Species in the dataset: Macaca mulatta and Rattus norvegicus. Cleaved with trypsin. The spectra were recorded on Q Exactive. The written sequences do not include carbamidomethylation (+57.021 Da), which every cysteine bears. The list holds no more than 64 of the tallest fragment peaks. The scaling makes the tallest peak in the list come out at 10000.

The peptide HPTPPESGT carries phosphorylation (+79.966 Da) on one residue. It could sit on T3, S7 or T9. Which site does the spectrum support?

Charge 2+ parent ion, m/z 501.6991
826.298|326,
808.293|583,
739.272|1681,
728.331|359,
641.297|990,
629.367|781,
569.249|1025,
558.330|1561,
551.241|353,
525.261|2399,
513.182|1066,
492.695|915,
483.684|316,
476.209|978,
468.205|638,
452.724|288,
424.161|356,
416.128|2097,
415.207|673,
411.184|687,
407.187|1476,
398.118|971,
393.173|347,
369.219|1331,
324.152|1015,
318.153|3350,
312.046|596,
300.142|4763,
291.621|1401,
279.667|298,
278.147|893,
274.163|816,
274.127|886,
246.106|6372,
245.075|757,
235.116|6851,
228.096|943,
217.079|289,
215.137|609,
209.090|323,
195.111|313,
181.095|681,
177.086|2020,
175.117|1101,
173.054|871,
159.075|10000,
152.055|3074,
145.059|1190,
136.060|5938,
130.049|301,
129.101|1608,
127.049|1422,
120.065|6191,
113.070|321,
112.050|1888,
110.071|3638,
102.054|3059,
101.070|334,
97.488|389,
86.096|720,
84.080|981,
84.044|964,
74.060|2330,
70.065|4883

Placement on T3 fits b3 at 416.128, b4 at 513.182 and b6 at 739.272; placement on S7 does not. Looking at y1 at 120.065, y2 at 177.086 and b3 at 416.128, the match is with T3, not with T9. The modification resides on T3; written in full, HPT(ph)PPESGT.

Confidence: very strong, 99%
Fragment matches:
120.065: y1
177.086: y2
235.116: b2
416.128: b3
513.182: b4
739.272: b6
826.298: b7
102.054: y1-H2O
159.075: y2-H2O
246.106: y3-H2O
569.249: y6-H2O
318.153: b3-H3PO4
398.118: b3-H2O
415.207: b4-H3PO4
641.297: b6-H3PO4
728.331: b7-H3PO4
808.293: b7-H2O
393.173: b8-H3PO4^2
492.695: p-H2O^2
127.049: int. SG-H2O
145.059: int. SG
195.111: int. PP
217.079: int. ES
324.152: int. PPE
411.184: int. PPES
468.205: int. PPESG
70.065: Imm-P
74.060: Imm-T
84.044: Imm-E-H2O
110.071: Imm-H